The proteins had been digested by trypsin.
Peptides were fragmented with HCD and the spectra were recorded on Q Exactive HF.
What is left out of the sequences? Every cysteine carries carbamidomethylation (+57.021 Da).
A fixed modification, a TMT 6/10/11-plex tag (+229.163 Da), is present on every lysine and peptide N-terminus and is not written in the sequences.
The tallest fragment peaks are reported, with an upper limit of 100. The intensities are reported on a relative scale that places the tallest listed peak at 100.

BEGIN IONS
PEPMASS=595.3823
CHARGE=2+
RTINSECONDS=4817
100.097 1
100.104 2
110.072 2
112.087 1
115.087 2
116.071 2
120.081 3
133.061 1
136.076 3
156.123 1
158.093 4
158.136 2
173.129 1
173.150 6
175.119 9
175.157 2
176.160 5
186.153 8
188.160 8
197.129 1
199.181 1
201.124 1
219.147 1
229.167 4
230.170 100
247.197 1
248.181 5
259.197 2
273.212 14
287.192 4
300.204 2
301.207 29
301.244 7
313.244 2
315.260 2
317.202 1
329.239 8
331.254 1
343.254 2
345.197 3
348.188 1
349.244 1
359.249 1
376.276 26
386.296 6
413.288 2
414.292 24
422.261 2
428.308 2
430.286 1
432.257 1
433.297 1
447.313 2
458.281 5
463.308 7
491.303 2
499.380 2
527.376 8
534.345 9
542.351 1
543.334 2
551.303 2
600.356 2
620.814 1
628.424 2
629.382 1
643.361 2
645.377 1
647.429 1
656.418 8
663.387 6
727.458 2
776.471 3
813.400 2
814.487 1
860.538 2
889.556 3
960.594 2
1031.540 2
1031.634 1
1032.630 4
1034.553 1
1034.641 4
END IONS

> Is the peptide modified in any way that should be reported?
No, nothing to report.

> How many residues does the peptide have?
Its length is 7 residues.

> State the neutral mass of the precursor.
(m/z − 1.00728) × 2 = 1188.750 Da.

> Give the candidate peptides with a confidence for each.
ALIEASK [almost certain]

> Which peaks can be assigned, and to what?
ion	m/z
y1	376.276
y2	463.308
y3	534.345
y4	663.387
y5	776.471
y6	889.556
b1	301.207
b2	414.292
b3	527.376
b4	656.418
b5	727.458
b6	814.487
y1-NH3	359.249
y4-H2O	645.377
a1	273.212
a2	386.296
a3	499.380
a4	628.424
tag ion	230.170

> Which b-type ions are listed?
b1, b2, b3, b4, b5 and b6.

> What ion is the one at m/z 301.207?
Ion: b1. m/z: 301.207. Corresponds to the first residue (A), charge 1+.